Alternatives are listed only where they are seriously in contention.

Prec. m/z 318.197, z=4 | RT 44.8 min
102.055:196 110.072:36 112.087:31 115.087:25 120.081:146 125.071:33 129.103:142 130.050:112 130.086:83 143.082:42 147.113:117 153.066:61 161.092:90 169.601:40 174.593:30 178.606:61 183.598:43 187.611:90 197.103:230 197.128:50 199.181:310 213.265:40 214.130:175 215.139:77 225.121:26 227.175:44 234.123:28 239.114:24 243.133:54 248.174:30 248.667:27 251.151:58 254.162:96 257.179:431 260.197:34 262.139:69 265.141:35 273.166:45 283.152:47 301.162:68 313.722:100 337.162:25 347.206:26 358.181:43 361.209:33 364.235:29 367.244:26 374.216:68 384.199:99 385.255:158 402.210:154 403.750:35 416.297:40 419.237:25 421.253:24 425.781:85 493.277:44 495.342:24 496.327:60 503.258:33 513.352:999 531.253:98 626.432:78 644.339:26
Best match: GRSTELIPRLK
Reliability: very high, 99%
Next best: -
Modified residues: none | Intensity explained: 72% | Precursor neutral mass: 1268.759 Da | Stretches of unproven order: G1-R2
Marked peaks:
102.055  imm. E
112.087  imm. R-17
129.103  y1-18
130.086  y1-17
147.113  y1
197.103  b2-17
199.181  LI-28 internal
214.130  b2
215.139  EL-28 internal
227.175  LI internal
243.133  EL internal
248.667  y4-17^2
254.162  PR internal
257.179  y4^2
260.197  y2
273.166  a3
283.152  b3-18
301.162  b3
313.722  y5^2
367.244  IPR internal
374.216  a4
384.199  b4-18
402.210  b4
416.297  y3
425.781  y7-18^2
495.342  y4-18
496.327  y4-17
503.258  a5
513.352  y4
531.253  b5
626.432  y5
644.339  b6

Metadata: The sample was sourced from Mus musculus. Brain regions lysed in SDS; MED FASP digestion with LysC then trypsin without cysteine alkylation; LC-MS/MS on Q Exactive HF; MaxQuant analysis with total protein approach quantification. Sample conditions: strain: C57BL/10J; extract: SDS lysate, MED FASP LysC and trypsin digest. The digestion used trypsin. Peptides were fragmented with HCD and the spectra were recorded on Q Exactive HF.